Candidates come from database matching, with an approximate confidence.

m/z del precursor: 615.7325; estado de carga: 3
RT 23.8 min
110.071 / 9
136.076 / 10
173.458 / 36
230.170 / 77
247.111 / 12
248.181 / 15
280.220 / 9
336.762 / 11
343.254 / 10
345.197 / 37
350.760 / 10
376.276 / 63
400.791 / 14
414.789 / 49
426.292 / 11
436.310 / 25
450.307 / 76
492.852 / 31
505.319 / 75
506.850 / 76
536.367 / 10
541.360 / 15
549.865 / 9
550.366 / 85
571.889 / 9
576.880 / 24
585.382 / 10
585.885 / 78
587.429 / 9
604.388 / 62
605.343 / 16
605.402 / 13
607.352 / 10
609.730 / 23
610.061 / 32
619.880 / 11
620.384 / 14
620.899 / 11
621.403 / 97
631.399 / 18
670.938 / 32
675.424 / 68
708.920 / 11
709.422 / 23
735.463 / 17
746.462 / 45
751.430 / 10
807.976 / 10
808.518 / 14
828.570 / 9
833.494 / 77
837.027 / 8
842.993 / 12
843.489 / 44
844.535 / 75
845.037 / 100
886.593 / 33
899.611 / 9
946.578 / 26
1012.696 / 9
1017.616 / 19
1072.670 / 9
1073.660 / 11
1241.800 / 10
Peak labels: 376.276: y1; 505.319: y2; 604.388: y3; 675.424: y4; 746.462: y5; 833.494: y6; 946.578: y7; 1017.616: y8; 587.429: b1; 350.760: b2(2+); 828.570: b3; 414.789: b3(2+); 899.611: b4; 450.307: b4(2+); 1012.696: b5; 506.850: b5(2+); 550.366: b6(2+); 585.885: b7(2+); 1241.800: b8; 621.403: b8(2+); 670.938: b9(2+); 735.463: b10(2+); 541.360: b6-18(2+); 576.880: b7-18(2+); 609.730: prec-18(3+); 610.061: prec-17(3+); 230.170: intact tag
Peptide matches:
#1 (+229.16)-K(+229.16)LQALSAAVEK(+229.16): 99%
Intensity explained: 62%
Bonds covered: 10 of 10
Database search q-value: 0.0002
Protein: Dynein regulatory complex subunit 4 (GAS8, O95995)
Location: 370-380
Neutral mass: 1844.176 Da

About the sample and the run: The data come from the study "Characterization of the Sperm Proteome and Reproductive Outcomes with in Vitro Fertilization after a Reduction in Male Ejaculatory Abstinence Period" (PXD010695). Organism: Homo sapiens. Experimental condition: material: sperm from semen; clinical group: normal. The sample was digested using trypsin. Note that the data were acquired on Orbitrap Fusion with HCD fragmentation.